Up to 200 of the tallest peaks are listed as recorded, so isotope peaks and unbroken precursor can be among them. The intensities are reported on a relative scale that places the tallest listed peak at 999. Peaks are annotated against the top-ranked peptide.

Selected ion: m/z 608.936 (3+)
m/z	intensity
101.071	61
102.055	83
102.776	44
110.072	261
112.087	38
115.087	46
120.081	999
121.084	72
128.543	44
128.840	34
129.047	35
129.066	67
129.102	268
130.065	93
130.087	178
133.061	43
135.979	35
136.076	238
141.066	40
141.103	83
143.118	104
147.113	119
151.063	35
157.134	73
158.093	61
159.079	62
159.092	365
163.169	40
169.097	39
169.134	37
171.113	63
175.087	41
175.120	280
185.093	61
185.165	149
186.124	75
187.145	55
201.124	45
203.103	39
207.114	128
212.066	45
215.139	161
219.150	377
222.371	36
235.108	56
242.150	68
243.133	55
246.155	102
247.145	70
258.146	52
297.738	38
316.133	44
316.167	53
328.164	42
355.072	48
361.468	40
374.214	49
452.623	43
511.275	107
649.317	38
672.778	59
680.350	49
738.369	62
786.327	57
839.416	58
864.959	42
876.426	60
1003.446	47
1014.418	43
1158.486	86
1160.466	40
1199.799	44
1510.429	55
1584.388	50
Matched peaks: 175.120 [y1 +R], 246.155 [y2 +A], 374.214 [y3 +Q], 511.275 [y4 +H], 786.327 [y6 +C(cam)D], 1014.418 [y8 +NN], 1158.486 [y10 +GS], 672.778 [y11^2 +W], 247.145 [b2 +FV], 158.093 [y1-NH3], 316.167 [b3-H2O], 649.317 [b5-H2O], 219.150 [a2], 207.114 [internal SF-CO], 235.108 [internal SF], 101.071 [immonium Q], 110.072 [immonium H], 112.087 [immonium R-NH3], 120.081 [immonium F], 159.092 [immonium W], 121.084 [immonium F 13C]
ID: FVSFWGSNNC(cam)DHQAR
Conf.: 0.99
Molecular formula: C79H109N25O24S | Calculated mass: 1823.7798 Da | Matched intensity: 49% | Cleavages seen: 9 of 14

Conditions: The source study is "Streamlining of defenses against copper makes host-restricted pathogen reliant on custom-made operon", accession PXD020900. The sample was obtained from Bordetella bronchiseptica. Sample details: material: cells; medium: Stainer-Scholte medium. The protease used was trypsin. Instrument used: Q Exactive.